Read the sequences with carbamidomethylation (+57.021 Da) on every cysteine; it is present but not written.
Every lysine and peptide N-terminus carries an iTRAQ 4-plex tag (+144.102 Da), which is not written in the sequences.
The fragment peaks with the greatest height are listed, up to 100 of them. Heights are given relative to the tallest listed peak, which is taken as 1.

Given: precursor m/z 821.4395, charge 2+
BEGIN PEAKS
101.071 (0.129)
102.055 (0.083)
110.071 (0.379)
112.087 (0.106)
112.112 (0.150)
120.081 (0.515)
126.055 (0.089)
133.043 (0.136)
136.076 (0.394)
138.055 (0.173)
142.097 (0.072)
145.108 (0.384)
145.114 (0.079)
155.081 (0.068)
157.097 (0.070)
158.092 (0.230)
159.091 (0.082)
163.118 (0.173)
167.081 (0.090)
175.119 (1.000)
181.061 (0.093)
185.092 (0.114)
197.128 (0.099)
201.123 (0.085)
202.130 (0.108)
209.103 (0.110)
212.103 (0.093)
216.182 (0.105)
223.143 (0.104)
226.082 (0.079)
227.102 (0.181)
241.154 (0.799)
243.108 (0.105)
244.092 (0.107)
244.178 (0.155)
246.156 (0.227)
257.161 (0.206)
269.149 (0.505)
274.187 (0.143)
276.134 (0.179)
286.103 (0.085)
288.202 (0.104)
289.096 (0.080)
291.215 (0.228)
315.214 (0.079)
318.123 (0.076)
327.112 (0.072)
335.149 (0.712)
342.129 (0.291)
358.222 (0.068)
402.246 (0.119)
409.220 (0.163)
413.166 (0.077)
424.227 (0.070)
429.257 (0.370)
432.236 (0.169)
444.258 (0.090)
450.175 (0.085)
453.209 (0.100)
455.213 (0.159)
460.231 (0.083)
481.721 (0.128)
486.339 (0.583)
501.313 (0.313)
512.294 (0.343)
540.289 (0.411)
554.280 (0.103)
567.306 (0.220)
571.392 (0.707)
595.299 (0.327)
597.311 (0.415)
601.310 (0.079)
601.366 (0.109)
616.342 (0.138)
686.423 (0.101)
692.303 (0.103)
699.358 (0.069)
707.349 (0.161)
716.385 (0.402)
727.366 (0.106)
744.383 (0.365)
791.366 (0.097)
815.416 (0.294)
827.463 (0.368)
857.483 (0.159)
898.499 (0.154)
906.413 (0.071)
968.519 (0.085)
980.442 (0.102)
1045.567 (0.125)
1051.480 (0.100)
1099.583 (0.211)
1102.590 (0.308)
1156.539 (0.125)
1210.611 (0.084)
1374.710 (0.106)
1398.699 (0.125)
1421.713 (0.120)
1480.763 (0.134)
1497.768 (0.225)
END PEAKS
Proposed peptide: VD[Dehydrated]AQGFAPEDLVVR
Certainty: good, 85%
Chemical formula: C71[13C]3H116N19[15N]O22 | Monoisotopic mass: 1640.8644 Da | Precursor error: +0.0 ppm | Backbone bonds with an ion: 9 of 13 | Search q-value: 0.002 | Species: Mus musculus | Order not shown by the fragments: D2-Q4, P8-E9, L11-V12
Peak identities:
101.071 imm(Q)
102.055 imm(E)
112.087 imm(R-NH3)
120.081 imm(F)
145.108 tag ion
158.092 y1-NH3
175.119 y1
216.182 a1
244.178 b1
257.161 y2-NH3
274.187 y2
276.134 int GFA
342.129 int PED
413.166 int APED
455.213 int PEDL
486.339 y4
512.294 a4
540.289 b4
554.280 int PEDLV
597.311 b5
601.366 y5
716.385 a6
744.383 b6
815.416 b7
827.463 y7
898.499 y8
1045.567 y9
1102.590 y10
1156.539 b10
1398.699 y13

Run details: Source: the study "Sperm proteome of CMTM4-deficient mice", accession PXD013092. Origin (species): Mus musculus. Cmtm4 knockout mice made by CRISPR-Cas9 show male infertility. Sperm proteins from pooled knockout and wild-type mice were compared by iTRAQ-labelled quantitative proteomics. Recorded for this sample: material: sperm; itraq mix: Cmtm4 knockout and wild type. Protein digestion was performed with trypsin. Which instrument? Q Exactive.